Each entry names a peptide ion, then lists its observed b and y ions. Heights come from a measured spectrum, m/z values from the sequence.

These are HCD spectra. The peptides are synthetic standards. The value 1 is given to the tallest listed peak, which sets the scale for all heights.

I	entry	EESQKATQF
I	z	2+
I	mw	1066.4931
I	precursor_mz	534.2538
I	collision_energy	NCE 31
166.0863 1.00 (y1), 259.0925 0.36 (b2), 294.1448 0.15 (y2), 387.6851 0.08 (b7^2), 395.1925 0.07 (y3), 594.3246 0.32 (y5), 673.3151 0.13 (b6), 722.3832 0.06 (y6),
774.3629 0.21 (b7), 809.4152 0.53 (y7), 902.4214 0.09 (b8)
$$$$

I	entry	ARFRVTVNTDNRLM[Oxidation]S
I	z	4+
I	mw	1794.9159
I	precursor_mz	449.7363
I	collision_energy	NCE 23
106.0499 0.36 (y1), 253.0853 0.11 (y2), 315.5190 0.02 (b8^3), 366.1693 0.05 (y3), 366.2192 0.05 (b6^2), 375.2139 0.03 (b3), 415.7534 0.23 (b7^2), 425.5582 0.02 (b11^3),
426.6976 0.03 (y7^2), 472.7749 0.62 (b8^2), 477.5919 0.74 (b12^3), 515.2866 0.93 (b13^3), 522.2704 0.07 (y4), 523.2987 0.36 (b9^2), 564.2984 1.00 (b14^3), 580.8122 0.36 (b10^2),
636.3134 0.43 (y5), 751.3403 0.08 (y6)
$$$$

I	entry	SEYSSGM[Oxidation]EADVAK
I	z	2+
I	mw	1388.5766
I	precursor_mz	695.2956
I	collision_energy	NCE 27
147.1128 0.10 (y1), 217.0819 1.00 (b2), 218.1499 0.23 (y2), 317.2183 0.12 (y3), 380.1452 0.31 (b3), 390.1838 0.02 (y7^2), 418.6945 0.01 (y8^2), 432.2453 0.12 (y4),
462.2106 0.10 (y9^2), 467.1772 0.12 (b4), 503.2824 0.11 (y5), 505.7266 0.08 (y10^2), 554.2093 0.02 (b5), 587.2582 0.84 (y11^2), 611.2308 0.01 (b6), 632.3250 0.16 (y6),
651.7795 0.01 (y12^2), 758.2662 0.02 (b7), 779.3604 0.10 (y7), 836.3818 0.50 (y8), 887.3087 0.01 (b8), 923.4139 0.76 (y9), 958.3458 0.01 (b9), 1010.4459 1.00 (y10),
1073.3728 0.02 (b10), 1172.4412 0.02 (b11), 1173.5093 0.48 (y11), 1243.4783 0.01 (b12)
$$$$

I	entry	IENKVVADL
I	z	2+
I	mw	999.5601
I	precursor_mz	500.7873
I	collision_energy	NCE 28
132.1019 0.68 (y1), 243.1339 0.76 (b2), 247.1288 0.89 (y2), 318.1660 0.15 (y3), 342.2080 0.25 (b6^2), 357.1768 0.10 (b3), 377.7265 0.02 (b7^2), 417.2344 0.06 (y4),
435.2400 0.26 (b8^2), 485.2718 0.21 (b4), 516.3028 0.05 (y5), 584.3402 0.42 (b5), 644.3978 0.12 (y6), 683.4086 0.43 (b6), 754.4457 0.36 (b7), 758.4407 1.00 (y7),
869.4727 0.62 (b8), 887.4833 0.64 (y8)
$$$$

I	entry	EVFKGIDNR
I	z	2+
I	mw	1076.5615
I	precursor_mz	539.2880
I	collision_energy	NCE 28
175.1190 0.05 (y1), 229.1183 0.23 (b2), 289.1619 0.75 (y2), 351.6983 0.16 (y6^2), 376.1867 0.04 (b3), 404.1888 0.07 (y3), 425.2325 0.45 (y7^2), 474.7667 0.07 (y8^2),
504.2816 0.01 (b4), 517.2729 0.08 (y4), 561.3031 0.09 (b5), 574.2944 1.00 (y5), 674.3872 0.02 (b6), 702.3893 0.33 (y6), 789.4141 0.25 (b7), 849.4577 0.37 (y7)
$$$$

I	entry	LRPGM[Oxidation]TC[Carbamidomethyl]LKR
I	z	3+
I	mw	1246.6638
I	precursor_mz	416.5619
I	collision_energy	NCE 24
175.1190 0.27 (y1), 208.6526 0.06 (y3^2), 270.1924 0.39 (b2), 286.1547 0.23 (b5^2), 288.6679 0.15 (y4^2), 303.2139 0.25 (y2), 336.6785 0.09 (b6^2), 339.1918 0.20 (y5^2),
412.7095 0.03 (y6^2), 416.2980 0.71 (y3), 424.2667 0.21 (b4), 441.2202 0.04 (y7^2), 489.7466 1.00 (y8^2), 567.7972 0.24 (y9^2), 571.3021 0.20 (b5), 576.3286 0.40 (y4),
672.3497 0.08 (b6), 677.3763 0.32 (y5), 832.3804 0.03 (b7), 945.4645 0.03 (b8)
$$$$

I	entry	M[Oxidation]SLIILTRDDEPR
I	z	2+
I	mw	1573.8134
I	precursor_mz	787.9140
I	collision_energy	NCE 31
175.1190 0.08 (y1), 235.0747 0.04 (b2), 272.1717 1.00 (y2), 348.1588 0.07 (b3), 401.2143 0.30 (y3), 461.2428 0.03 (b4), 516.2413 0.18 (y4), 574.3269 0.02 (b5),
631.2682 0.02 (y5), 670.8802 0.02 (y11^2), 714.3963 0.04 (y12^2), 1001.5010 0.01 (y8), 1059.5867 0.07 (b9), 1114.5851 0.01 (y9), 1174.6136 0.14 (b10), 1303.6562 0.20 (b11)
$$$$

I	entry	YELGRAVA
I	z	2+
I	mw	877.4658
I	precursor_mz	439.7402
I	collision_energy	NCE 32
293.1132 0.19 (b2), 416.2616 0.02 (y4), 473.2831 0.30 (y5), 586.3671 1.00 (y6), 619.3198 0.03 (b5), 690.3569 0.04 (b6), 715.4097 0.41 (y7)
$$$$

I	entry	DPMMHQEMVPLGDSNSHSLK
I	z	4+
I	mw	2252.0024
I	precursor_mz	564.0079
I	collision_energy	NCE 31
147.1128 0.10 (y1), 213.0870 0.05 (b2), 260.1969 0.04 (y2), 344.1275 0.03 (b3), 347.2289 0.07 (y3), 370.6464 0.02 (b6^2), 385.5315 0.38 (y11^3), 386.7010 0.06 (y7^2),
435.1677 0.16 (b7^2), 444.2145 0.02 (y8^2), 472.7253 0.21 (y9^2), 484.2878 0.04 (y4), 500.6879 0.18 (b8^2), 529.2673 0.14 (y10^2), 550.2221 0.06 (b9^2), 571.3198 0.05 (y5),
577.7936 1.00 (y11^2), 593.6212 0.01 (y16^3), 612.2269 0.03 (b5), 627.3279 0.06 (y12^2), 637.3013 0.02 (y17^3), 680.9815 0.01 (y18^3), 685.3628 0.05 (y6), 740.2855 0.03 (b6),
772.3948 0.08 (y7), 869.3281 0.17 (b7), 944.4432 0.34 (y9), 1000.3685 0.23 (b8), 1057.5272 0.11 (y10), 1099.4369 0.09 (b9), 1154.5801 0.05 (y11)
$$$$

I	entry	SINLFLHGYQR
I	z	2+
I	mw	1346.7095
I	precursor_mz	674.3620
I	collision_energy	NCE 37
175.1190 0.23 (y1), 201.1234 0.52 (b2), 303.1775 0.09 (y2), 315.1663 0.78 (b3), 330.6642 0.23 (y5^2), 387.2063 0.07 (y6^2), 428.2504 0.17 (b4), 460.7405 0.03 (y7^2),
466.2408 0.09 (y3), 517.2825 0.03 (y8^2), 523.2623 0.64 (y4), 574.3040 0.07 (y9^2), 575.3188 0.03 (b5), 660.3212 1.00 (y5), 773.4053 0.70 (y6), 920.4737 0.88 (y7),
1033.5577 0.26 (y8), 1147.6007 0.41 (y9)
$$$$

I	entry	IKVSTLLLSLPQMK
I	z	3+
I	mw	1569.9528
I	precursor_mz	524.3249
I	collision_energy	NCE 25
147.1128 0.03 (y1), 242.1863 0.05 (b2), 252.1360 0.06 (y4^2), 278.1533 0.03 (y2), 308.6780 0.03 (y5^2), 321.7129 0.02 (b6^2), 378.2549 0.08 (b7^2), 408.7360 0.12 (y7^2),
434.7969 0.06 (b8^2), 478.3130 0.04 (b9^2), 503.2646 1.00 (y4), 529.3344 0.06 (b5), 616.3487 0.24 (y5), 642.4185 0.41 (b6), 665.3942 0.06 (y12^2), 703.3807 0.98 (y6),
729.4417 0.01 (y13^2), 755.5026 0.68 (b7), 816.4648 0.42 (y7), 868.5866 0.08 (b8), 929.5488 0.06 (y8), 955.6187 0.13 (b9)
$$$$

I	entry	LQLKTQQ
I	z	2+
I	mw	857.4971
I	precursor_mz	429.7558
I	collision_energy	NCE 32
147.0764 0.46 (y1), 242.1499 0.70 (b2), 275.1350 0.14 (y2), 376.1827 0.30 (y3), 504.2776 0.47 (y4), 617.3617 1.00 (y5), 745.4203 0.13 (y6)
$$$$

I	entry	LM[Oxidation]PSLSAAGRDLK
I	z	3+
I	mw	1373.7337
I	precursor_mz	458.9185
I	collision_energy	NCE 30
147.1128 0.14 (y1), 260.1969 0.32 (y2), 261.1267 0.27 (b2), 409.2299 0.04 (y8^2), 465.7720 0.09 (y9^2), 509.2880 0.13 (y10^2), 557.8144 1.00 (y11^2), 588.3464 0.11 (y5),
631.3321 0.04 (y12^2), 659.3835 0.20 (y6), 730.4206 0.17 (y7), 817.4526 0.40 (y8), 930.5367 0.19 (y9), 1017.5687 0.18 (y10)
$$$$

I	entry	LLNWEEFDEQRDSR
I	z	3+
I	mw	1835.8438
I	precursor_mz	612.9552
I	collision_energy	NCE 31
175.1190 0.03 (y1), 227.1754 0.16 (b2), 262.1510 0.19 (y2), 331.1725 0.03 (y5^2), 341.2183 0.07 (b3), 377.1779 0.01 (y3), 395.6937 0.09 (y6^2), 453.2072 0.02 (y7^2),
526.7414 0.09 (y8^2), 591.2627 0.18 (y9^2), 655.7840 0.35 (y10^2), 661.3376 0.01 (y5), 748.8237 0.39 (y11^2), 790.3802 0.03 (y6), 805.8452 1.00 (y12^2), 862.3871 0.18 (y13^2)
$$$$